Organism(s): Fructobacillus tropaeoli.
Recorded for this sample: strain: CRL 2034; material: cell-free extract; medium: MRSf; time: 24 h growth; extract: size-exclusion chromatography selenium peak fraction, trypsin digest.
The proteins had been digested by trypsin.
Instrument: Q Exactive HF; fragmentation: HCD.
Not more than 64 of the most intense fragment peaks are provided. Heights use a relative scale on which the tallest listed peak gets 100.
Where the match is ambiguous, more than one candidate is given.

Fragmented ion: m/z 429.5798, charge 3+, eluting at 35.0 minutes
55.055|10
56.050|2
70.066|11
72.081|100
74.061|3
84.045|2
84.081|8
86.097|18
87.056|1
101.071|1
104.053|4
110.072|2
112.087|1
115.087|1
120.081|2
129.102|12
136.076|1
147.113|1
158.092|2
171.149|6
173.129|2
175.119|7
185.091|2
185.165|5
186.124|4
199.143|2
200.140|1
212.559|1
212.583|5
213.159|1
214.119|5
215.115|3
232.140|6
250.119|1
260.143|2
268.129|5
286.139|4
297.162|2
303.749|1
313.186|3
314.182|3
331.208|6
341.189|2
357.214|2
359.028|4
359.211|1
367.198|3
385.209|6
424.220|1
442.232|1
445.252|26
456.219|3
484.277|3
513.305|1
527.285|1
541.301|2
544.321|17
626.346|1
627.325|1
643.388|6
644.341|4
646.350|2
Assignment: MKPSTVVVNVGR, probability 0.99
Modified residues: none; Monoisotopic mass: 1285.7176 Da; Precursor error: -0.1 ppm; Share of listed intensity explained: 71%; Bond coverage: 7 of 11; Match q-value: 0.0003; Neutral mass: 1285.718 Da; Order not shown by the fragments: M1-K2, P3-V6
Identified fragments: 175.119 [y1], 232.140 [y2], 331.208 [y3], 445.252 [y4], 544.321 [y5], 643.388 [y6], 260.143 [b2], 644.341 [b6], 158.092 [y1-NH3], 215.115 [y2-NH3], 314.182 [y3-NH3], 171.149 [int. VV-CO], 185.091 [int. PS], 186.124 [int. VN-CO], 199.143 [int. VV], 214.119 [int. VN], 268.129 [int. PST-H2O], 286.139 [int. PST], 313.186 [int. KPS], 385.209 [int. PSTV], 484.277 [int. PSTVV], 70.066 [Imm-P], 72.081 [Imm-V], 74.061 [Imm-T], 84.081 [Imm-K-NH3], 87.056 [Imm-N], 104.053 [Imm-M], 112.087 [Imm-R-NH3]